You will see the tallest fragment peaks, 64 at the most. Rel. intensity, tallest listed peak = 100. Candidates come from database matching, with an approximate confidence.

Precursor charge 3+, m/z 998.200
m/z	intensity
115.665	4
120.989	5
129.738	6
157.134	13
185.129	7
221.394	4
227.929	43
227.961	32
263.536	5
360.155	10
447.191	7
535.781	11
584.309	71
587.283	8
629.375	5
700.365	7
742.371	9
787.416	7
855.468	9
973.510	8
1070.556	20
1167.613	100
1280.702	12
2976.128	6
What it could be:
#1 AISPFDVQIIDDKGNVLPPNTEGNIGIR (about even)
Explained peaks: 1167.613 (y11), 584.309 (y11^2+), 1070.556 (y10), 157.134 (a2), 1280.702 (y12), 535.781 (y10^2+), 360.155 (int(PFD)), 973.510 (y9), 587.283 (int(PFDVQ)), 447.191 (int(SPFD)), 185.129 (b2), 700.365 (int(PFDVQI)), 629.375 (y6)

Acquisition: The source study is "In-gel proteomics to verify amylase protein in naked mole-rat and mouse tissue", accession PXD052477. The study's record names Mus musculus and Heterocephalus glaber. Sample details: extract: in-gel tryptic digest. Proteolytic enzyme: trypsin. Acquired on Orbitrap Exploris 480 with HCD.